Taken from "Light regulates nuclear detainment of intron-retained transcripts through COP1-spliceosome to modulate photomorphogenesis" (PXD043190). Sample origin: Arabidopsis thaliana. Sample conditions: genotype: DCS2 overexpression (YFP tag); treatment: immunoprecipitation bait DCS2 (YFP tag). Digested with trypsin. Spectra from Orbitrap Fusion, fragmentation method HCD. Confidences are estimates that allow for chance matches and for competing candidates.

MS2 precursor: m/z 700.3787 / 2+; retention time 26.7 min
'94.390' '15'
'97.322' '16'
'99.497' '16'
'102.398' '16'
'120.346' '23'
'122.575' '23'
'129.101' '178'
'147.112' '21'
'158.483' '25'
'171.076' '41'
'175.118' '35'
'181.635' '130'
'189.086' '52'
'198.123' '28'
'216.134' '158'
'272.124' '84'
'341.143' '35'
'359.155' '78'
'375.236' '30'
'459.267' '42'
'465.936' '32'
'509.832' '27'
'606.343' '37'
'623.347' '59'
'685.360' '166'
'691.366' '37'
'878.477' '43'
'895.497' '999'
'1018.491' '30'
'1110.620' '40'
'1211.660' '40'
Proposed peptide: STTSKPLPEVGQR
Confidence: 0.99
Modified residues: none; Intensity explained: 74%; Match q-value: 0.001; Precursor neutral mass: 1398.743 Da; Termini: one end was not made by the enzyme
Assignments: 171.08 -> b2-18, 175.12 -> y1, 189.09 -> b2, 198.12 -> int. SK-18, 216.13 -> int. SK, 272.12 -> b3-18, 359.16 -> b4-18, 459.27 -> y4, 606.34 -> y11^2, 685.36 -> y6, 691.37 -> parent-18^2, 878.48 -> y8-17, 895.50 -> y8, 1110.62 -> y10, 1211.66 -> y11